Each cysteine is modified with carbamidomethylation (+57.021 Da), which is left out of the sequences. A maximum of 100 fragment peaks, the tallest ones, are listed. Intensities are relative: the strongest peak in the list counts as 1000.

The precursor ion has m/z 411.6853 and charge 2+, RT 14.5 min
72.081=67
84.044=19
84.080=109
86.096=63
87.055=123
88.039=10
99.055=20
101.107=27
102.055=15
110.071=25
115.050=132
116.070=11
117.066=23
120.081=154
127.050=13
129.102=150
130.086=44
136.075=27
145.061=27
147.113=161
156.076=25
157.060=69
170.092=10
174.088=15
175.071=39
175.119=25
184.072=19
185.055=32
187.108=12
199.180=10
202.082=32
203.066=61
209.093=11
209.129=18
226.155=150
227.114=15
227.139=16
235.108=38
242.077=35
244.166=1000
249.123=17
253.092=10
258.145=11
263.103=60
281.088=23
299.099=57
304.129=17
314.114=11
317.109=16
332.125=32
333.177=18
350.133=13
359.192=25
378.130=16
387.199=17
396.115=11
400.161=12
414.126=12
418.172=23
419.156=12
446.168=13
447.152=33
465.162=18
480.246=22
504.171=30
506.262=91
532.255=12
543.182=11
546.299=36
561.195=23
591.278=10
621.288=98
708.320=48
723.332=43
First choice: GGSDFDPK
Match probability: 0.99
Modified residues: none | Formula: C35H51N9O14 | Calculated monoisotopic mass: 821.3555 Da | Error: +0.6 ppm | Matched intensity: 77% | Protein match: glutamate dehydrogenase (NADP(+)) (TGME49_293180, A0A125YZM4) | Position in protein: 254-261 | Species: Toxoplasma gondii | Observed mass: 821.356 Da | Order not fixed by the main ion series: none
Labelled peaks:
84.08	Imm-K-NH3
87.06	a2
88.04	Imm-D
101.11	Imm-K
115.05	b2
117.07	int(GS-CO)
120.08	Imm-F
127.05	int(GS-H2O)
129.10	y1-H2O
130.09	y1-NH3
145.06	int(GS)
147.11	y1
174.09	a3
175.07	int(SD-CO)
184.07	b3-H2O
185.06	int(SD-H2O)
202.08	b3
203.07	int(SD)
226.16	y2-H2O
227.14	y2-NH3
235.11	int(DF-CO)
244.17	y2
263.10	int(DF)
299.10	b4-H2O
317.11	b4
332.13	int(SDF-H2O)
350.13	int(SDF)
359.19	y3
378.13	int(DFD)
446.17	b5-H2O
465.16	int(SDFD)
506.26	y4
561.20	b6-H2O
621.29	y5
708.32	y6

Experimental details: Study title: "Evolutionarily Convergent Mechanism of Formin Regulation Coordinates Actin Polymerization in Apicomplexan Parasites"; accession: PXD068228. The biological source of the sample is Toxoplasma gondii ME49. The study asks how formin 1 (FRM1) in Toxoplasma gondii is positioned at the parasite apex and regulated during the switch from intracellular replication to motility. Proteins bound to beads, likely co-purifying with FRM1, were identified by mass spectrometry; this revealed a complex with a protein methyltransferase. The sample: strain: ME49; extract: in-gel tryptic digest. Digestion protease: trypsin. The mass spectrometer used for acquisition was Orbitrap Eclipse.